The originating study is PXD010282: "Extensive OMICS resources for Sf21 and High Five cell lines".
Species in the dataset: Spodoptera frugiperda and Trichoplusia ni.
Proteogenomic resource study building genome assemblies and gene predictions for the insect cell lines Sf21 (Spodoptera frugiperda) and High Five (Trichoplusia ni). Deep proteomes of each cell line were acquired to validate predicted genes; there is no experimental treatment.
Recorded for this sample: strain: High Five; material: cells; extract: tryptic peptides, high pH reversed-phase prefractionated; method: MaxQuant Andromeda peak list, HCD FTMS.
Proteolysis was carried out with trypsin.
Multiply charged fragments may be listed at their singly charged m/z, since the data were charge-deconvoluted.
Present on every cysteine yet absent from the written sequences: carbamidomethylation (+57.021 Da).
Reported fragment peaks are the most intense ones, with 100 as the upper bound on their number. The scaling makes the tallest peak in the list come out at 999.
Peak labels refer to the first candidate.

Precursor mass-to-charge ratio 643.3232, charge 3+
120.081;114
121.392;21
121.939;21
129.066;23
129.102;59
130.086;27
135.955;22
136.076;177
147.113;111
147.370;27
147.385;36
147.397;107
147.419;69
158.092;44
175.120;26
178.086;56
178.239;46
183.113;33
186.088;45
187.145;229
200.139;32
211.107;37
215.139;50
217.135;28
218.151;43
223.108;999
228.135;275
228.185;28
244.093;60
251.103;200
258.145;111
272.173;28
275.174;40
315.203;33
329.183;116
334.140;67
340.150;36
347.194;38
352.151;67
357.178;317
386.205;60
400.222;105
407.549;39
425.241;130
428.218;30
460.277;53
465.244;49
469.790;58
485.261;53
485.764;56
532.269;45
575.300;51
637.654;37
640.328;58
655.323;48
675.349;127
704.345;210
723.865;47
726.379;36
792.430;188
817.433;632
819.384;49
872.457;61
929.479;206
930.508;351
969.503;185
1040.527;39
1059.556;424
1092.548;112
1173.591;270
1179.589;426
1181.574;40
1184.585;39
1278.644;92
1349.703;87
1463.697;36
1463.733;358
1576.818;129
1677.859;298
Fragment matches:
- 120.081: Imm-F
- 129.102: y1-H2O
- 130.086: y1-NH3
- 136.076: Imm-Y
- 147.113: y1
- 158.092: int. NA-CO
- 186.088: int. NA
- 187.145: int. TL-CO
- 200.139: int. LN-CO
- 215.139: int. TL
- 223.108: a2
- 228.135: int. LN
- 251.103: b2
- 258.145: y2-NH3
- 275.174: y2
- 329.183: int. TLN
- 334.140: b3-H2O
- 352.151: b3
- 386.205: y3-H2O
- 400.222: int. TLNA
- 465.244: y7^2+
- 532.269: y4
- 637.654: parent-NH3^3+
- 675.349: y11^2+
- 723.865: y12-NH3^2+
- 792.430: y6
- 819.384: b8-NH3
- 929.479: y7
- 1092.548: y8
- 1179.589: y9
- 1278.644: y10
- 1349.703: y11
- 1463.733: y12
- 1576.818: y13
- 1677.859: y14
Likeliest peptide: SYTLNAVSYHFLQEQK (confidence 99%)
Elemental formula: C88H130N22O27
Monoisotopic mass: 1926.9476 Da
Error: +0.1 ppm
Share of listed intensity explained: 56%
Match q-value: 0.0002
Observed mass: 1926.948 Da